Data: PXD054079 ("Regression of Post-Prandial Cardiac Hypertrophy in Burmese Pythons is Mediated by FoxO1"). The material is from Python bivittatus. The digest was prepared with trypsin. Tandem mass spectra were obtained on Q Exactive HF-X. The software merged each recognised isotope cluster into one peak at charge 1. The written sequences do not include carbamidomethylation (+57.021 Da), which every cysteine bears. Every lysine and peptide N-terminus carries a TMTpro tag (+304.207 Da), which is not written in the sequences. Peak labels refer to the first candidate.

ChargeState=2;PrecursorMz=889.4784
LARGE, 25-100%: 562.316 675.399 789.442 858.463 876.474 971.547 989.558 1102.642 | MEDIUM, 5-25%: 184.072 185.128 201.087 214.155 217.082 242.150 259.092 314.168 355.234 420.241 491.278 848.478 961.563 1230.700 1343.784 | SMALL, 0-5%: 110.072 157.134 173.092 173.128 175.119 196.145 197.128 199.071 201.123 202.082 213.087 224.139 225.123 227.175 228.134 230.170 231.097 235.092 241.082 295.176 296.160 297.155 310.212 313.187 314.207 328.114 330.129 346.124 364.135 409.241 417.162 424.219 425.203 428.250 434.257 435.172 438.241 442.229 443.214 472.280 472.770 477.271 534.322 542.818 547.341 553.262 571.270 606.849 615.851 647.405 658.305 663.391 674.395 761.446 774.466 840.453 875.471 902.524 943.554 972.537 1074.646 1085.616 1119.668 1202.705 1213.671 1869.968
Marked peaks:
* 235.092 = y2
* 364.135 = y3
* 435.172 = y4
* 420.241 = b1
* 491.278 = b2
* 562.316 = b3
* 675.399 = b4
* 789.442 = b5
* 876.474 = b6
* 989.558 = b7
* 1102.642 = b8
* 1230.700 = b9
* 1343.784 = b10
* 217.082 = y2-H2O
* 346.124 = y3-H2O
* 417.162 = y4-H2O
* 658.305 = y6-H2O
* 858.463 = b6-H2O
* 971.547 = b7-H2O
* 972.537 = b7-NH3
* 1085.616 = b8-NH3
* 1213.671 = b9-NH3
* 534.322 = a3
* 647.405 = a4
* 761.446 = a5
* 848.478 = a6
* 961.563 = a7
* 1074.646 = a8
* 1202.705 = a9
* 157.134 = int(AI-CO)
* 173.092 = int(AE-CO)
* 173.128 = int(SL-CO)
* 184.072 = int(NS-H2O)
* 185.128 = int(AI)
* 201.087 = int(AE)
* 201.123 = int(SL)
* 202.082 = int(NS)
* 214.155 = int(LQ-CO)
* 227.175 = int(LL)
* 228.134 = int(IN)
* 231.097 = int(EE-CO)
* 241.082 = int(EE-H2O)
* 242.150 = int(LQ)
* 259.092 = int(EE)
* 313.187 = int(QIA)
* 314.207 = int(SLL)
* 330.129 = int(AEE)
* 355.234 = int(LLQ)
* 428.250 = int(INSL)
* 442.229 = int(QIAE)
* 443.214 = int(IAEE)
Sequences that fit: {"DAAINSLLQIAEES": "99%"}
Modified residues: only the fixed ones
Calculated mass: 1776.9430 Da
Cleavages seen: 12 of 13
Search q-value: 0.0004
Taxon: Python bivittatus
Precursor neutral mass: 1776.942 Da
Residues whose order the peaks leave open: E13-S14